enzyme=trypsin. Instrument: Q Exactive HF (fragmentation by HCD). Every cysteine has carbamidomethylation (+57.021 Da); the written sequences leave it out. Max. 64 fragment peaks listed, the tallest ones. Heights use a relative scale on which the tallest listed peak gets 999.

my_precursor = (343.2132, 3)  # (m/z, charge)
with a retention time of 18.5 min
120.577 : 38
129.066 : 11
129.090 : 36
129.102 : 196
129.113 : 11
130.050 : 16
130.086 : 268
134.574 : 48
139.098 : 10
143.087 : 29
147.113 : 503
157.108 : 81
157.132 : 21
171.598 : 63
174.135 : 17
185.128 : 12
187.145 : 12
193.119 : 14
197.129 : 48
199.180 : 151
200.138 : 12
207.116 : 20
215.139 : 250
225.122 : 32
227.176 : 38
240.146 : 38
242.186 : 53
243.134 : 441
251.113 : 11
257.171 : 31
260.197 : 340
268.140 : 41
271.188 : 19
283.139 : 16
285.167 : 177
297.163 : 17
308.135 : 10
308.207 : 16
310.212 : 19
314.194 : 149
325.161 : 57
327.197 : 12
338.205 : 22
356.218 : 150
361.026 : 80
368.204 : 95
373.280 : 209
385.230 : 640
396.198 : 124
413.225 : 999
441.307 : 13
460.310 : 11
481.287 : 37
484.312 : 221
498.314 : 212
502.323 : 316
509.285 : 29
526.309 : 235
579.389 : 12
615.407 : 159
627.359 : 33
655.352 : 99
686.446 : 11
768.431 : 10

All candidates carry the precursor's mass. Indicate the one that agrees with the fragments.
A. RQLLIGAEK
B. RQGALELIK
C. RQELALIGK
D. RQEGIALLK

It's B: RQGALELIK. Matched ions (b and y): 3 for A, 16 for B, 4 for C and 8 for D.

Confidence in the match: almost certain
Matched peaks: 129.07: int(GA), 129.10: y1-18, 129.11: a1, 130.09: y1-17, 134.57: b2-17^2+, 143.09: b2^2+, 147.11: y1, 157.13: int(AL-28), 171.60: b3^2+, 185.13: int(AL), 187.15: y3^2+, 199.18: int(LI-28), 207.12: b4^2+, 215.14: int(LE-28), 225.12: int(LE-18), 227.18: int(LI), 242.19: y2-18, 243.13: int(LE), 257.17: a2, 260.20: y2, 268.14: b2-17, 285.17: b2, 308.21: y5^2+, 314.19: a3, 325.16: b3-17, 338.21: int(LEL-18), 356.22: int(LEL), 373.28: y3, 385.23: a4, 396.20: b4-17, 413.23: b4, 484.31: y4-18, 498.31: a5, 502.32: y4, 509.29: b5-17, 526.31: b5, 615.41: y5, 627.36: a6, 655.35: b6, 686.45: y6, 768.43: b7